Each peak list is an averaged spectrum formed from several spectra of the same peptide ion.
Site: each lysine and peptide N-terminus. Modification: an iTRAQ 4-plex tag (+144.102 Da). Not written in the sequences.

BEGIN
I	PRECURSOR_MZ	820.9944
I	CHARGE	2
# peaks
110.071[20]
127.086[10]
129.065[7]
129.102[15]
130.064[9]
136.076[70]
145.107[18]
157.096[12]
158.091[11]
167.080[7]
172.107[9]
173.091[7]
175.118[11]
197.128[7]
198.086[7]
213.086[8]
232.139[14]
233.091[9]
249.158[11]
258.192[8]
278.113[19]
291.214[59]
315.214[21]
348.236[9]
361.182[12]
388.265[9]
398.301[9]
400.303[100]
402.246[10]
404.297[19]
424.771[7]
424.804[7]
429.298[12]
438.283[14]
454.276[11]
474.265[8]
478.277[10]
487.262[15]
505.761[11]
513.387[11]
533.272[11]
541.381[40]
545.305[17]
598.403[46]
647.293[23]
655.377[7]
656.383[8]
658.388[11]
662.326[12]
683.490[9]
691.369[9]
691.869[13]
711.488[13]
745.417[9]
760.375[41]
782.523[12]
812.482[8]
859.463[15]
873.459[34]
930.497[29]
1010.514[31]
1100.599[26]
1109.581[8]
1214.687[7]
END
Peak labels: 145.107 tag ion; 158.091 y1-17; 175.118 y1; 232.139 y2; 258.192 b1; 315.214 b2; 361.182 y3; 400.303 a3; 474.265 y4; 513.387 a4; 541.381 b4; 545.305 y5; 598.403 b5; 655.377 y13-17^2+; 658.388 y6; 683.490 a6; 711.488 b6; 745.417 y7; 782.523 b7; 812.482 precursor-17^2+; 859.463 y8; 930.497 y9; 1100.599 y11
Rank 1: LGLLGLANSLAIEGR
Certainty: 99%
Not ruled out: none
Molecular formula: C70[13C]3H129N20[15N]O21 | Intensity explained: 42% | Cleavages seen: 13 of 14

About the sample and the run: The analysed material came from Plasmodium falciparum. Fragmentation method: HCD.